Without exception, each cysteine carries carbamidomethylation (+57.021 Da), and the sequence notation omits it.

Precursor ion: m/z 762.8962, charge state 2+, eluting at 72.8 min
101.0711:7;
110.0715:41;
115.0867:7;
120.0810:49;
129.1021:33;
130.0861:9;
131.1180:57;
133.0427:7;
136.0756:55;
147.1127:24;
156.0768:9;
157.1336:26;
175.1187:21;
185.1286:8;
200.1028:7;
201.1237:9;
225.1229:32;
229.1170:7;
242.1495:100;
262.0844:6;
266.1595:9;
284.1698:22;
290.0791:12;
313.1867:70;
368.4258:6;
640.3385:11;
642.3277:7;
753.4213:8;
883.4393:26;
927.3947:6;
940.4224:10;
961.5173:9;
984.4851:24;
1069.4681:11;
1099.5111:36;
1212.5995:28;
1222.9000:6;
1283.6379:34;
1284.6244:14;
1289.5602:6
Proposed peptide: LQALDTGWNELHK
Certainty: 0.99
Next best: none in contention
Calculated monoisotopic mass: 1523.7732 Da
Mass error: +3.0 ppm
Intensity explained: 66%
Backbone bonds with an ion: 8 of 12
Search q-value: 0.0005
Source protein: Spectrin beta chain, non-erythrocytic 1 (SPTBN1, Q01082)
Position in protein: 1144-1156
Species: Homo sapiens
Order not shown by the fragments: L1-Q2, G7-W8, N9-L11
Peak annotations: y1 = 147.11 | y2 = 284.17 | y5 = 640.34 | y7 = 883.44 | y8 = 984.49 | y9 = 1099.51 | y10 = 1212.60 | y11 = 1283.64 | y11++ = 642.33 | b2 = 242.15 | b3 = 313.19 | y1-H2O = 129.10 | y1-NH3 = 130.09 | y2-H2O = 266.16 | b2-NH3 = 225.12 | int. AL-CO = 157.13 | int. AL = 185.13 | int. QA = 200.10 | int. LD-CO = 201.12 | int. LD = 229.12 | immonium Q = 101.07 | immonium H = 110.07

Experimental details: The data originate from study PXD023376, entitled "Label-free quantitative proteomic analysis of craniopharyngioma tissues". The sample is from Homo sapiens. Frozen tumor tissue digested with trypsin; label-free nanoLC-MS/MS on Ultimate 3000 RSLC with EASY-Spray C18 50 cm column coupled to Q Exactive Plus, data-dependent top-15 HCD acquisition. Conditions of this sample: material: tumor tissue; clinical group: adamantinomatous craniopharyngioma. Digest: trypsin. Measured on Q Exactive Plus (HCD).